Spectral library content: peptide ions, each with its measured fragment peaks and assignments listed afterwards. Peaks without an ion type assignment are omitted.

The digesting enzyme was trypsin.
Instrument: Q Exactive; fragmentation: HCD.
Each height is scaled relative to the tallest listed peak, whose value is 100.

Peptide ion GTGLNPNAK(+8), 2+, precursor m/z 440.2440
131.082 (25) [a2]
137.117 (100) [y1-18]
141.066 (14) [b2-18]
155.127 (48) [y1]
159.077 (23) [b2]
198.088 (18) [b3-18]
226.165 (6) [y2]
437.261 (37) [y4]
551.306 (24) [y5]
721.402 (14) [y7]
Estimated confidence: very high, 99%

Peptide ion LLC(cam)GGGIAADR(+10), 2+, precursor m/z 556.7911
133.043 (57) [immonium C(cam)]
185.127 (58) [y1]
199.181 (100) [a2]
218.060 (5) [internal C(cam)G]
227.175 (32) [b2]
300.156 (20) [y2]
332.102 (9) [internal C(cam)GGG]
371.190 (9) [y3]
434.700 (8) [y9-18^2]
442.230 (41) [y4]
443.708 (17) [y9^2]
612.335 (8) [y6]
669.353 (19) [y7]
726.375 (61) [y8]
886.408 (79) [y9]
Estimated confidence: very high, 99%

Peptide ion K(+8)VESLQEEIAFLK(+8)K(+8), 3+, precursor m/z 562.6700
101.072 (36) [immonium Q]
102.056 (53) [immonium E]
120.081 (72) [immonium F]
137.117 (100) [y1-18]
155.127 (21) [y1]
183.114 (6) [b3^2]
236.185 (4) [b2]
291.237 (25) [y2]
303.201 (5) [y5-17^2]
332.196 (7) [internal IAF]
404.323 (12) [y3]
452.259 (7) [b4]
547.329 (6) [b5-18]
551.390 (23) [y4]
565.340 (22) [b5]
622.427 (46) [y5]
693.392 (7) [b6]
735.508 (19) [y6]
822.440 (8) [b7]
864.536 (5) [y7]
951.485 (14) [b8]
993.589 (15) [y8]
Estimated confidence: very high, 99%

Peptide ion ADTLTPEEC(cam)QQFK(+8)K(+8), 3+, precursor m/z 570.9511
101.071 (19) [immonium Q]
102.056 (18) [immonium E]
120.081 (37) [immonium F]
133.044 (12) [immonium C(cam)]
137.117 (59) [y1-18]
155.127 (21) [y1]
159.077 (43) [a2]
187.072 (60) [b2]
288.120 (11) [b3]
291.237 (17) [y2]
605.299 (100) [y9^2]
655.821 (39) [y10^2]
983.486 (19) [y7]
1209.575 (20) [y9]
Estimated confidence: very high, 99%